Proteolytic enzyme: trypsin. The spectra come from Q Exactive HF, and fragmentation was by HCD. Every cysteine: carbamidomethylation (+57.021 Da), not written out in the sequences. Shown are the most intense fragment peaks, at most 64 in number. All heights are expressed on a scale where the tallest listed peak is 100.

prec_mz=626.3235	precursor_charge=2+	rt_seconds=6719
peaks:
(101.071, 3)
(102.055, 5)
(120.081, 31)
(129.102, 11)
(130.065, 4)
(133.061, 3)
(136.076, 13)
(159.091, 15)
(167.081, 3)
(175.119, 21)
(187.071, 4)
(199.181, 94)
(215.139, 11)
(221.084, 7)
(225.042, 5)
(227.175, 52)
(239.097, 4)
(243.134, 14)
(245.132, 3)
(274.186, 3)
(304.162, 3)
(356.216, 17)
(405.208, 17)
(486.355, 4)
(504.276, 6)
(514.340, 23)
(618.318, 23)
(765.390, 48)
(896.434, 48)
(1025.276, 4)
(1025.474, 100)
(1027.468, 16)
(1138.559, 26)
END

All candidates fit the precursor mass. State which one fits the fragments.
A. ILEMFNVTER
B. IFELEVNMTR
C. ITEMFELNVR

A, peptide ILEMFNVTER.

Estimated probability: 99%
Explained peaks: 175.119 [y1] | 304.162 [y2] | 405.208 [y3] | 504.276 [y4] | 618.318 [y5] | 765.390 [y6] | 896.434 [y7] | 1025.474 [y8] | 1138.559 [y9] | 227.175 [b2] | 356.216 [b3] | 199.181 [a2] | 215.139 [internal LE-CO] | 243.134 [internal LE] | 102.055 [imm(E)] | 120.081 [imm(F)]